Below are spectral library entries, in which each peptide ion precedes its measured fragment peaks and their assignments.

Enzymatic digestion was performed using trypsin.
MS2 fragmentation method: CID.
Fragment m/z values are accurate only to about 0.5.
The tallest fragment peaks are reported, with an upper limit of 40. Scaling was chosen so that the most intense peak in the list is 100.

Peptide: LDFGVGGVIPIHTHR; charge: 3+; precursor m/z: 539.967
-----
(761.23; 6) y6 isotope
(760.14; 21) y6
(753.49; 6)
(752.47; 7)
(713.20; 7) b14-H2O++
(696.99; 10)
(696.17; 22)
(695.30; 100) y13++
(626.71; 10)
(623.52; 6)
(622.64; 8)
(621.77; 44) y12++
(593.41; 20) y11++
(579.14; 12)
(543.72; 6) y10++
(533.96; 13)
(532.90; 15) b5 isotope
(531.94; 39) b5
(530.73; 28)
(529.07; 5)
(527.93; 16)
(524.92; 10)
(523.68; 6)
(522.84; 21)
(521.80; 22)
(518.26; 6)
(515.85; 12)
(515.08; 17) y9++
(513.95; 11)
(512.90; 9)
(512.03; 7)
(504.06; 9) a5
(486.91; 10) y8++
(464.73; 6)
(463.96; 32) y13+++
(437.22; 11) y7++
(433.05; 6) b4
(419.03; 6)
(380.82; 22)
(228.99; 10) b2
-----
Certainty: 99%

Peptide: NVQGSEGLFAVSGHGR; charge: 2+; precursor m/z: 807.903
-----
(1274.26; 18) y13 isotope
(1273.25; 21) y13
(1001.25; 32) y10 isotope
(1000.20; 51) y10
(999.27; 37)
(998.14; 64)
(997.14; 52)
(831.14; 24) y8 isotope
(830.14; 42) y8
(799.15; 42)
(791.84; 22)
(790.95; 41)
(790.08; 51)
(789.37; 36)
(787.84; 16)
(767.09; 20) b8-H2O
(755.20; 16)
(701.48; 29) y14++
(693.25; 29)
(692.54; 43)
(683.12; 37) y7
(628.06; 19)
(627.16; 100)
(612.18; 28) y6
(611.24; 20)
(610.14; 98)
(609.27; 44)
(599.12; 21)
(592.12; 51)
(582.07; 19)
(556.08; 53)
(539.08; 39)
(528.09; 25)
(514.08; 25) y5 isotope
(513.03; 58) y5
(511.18; 48)
(510.12; 18)
(493.10; 29)
(440.09; 17)
(439.10; 18)
-----
Certainty: 99%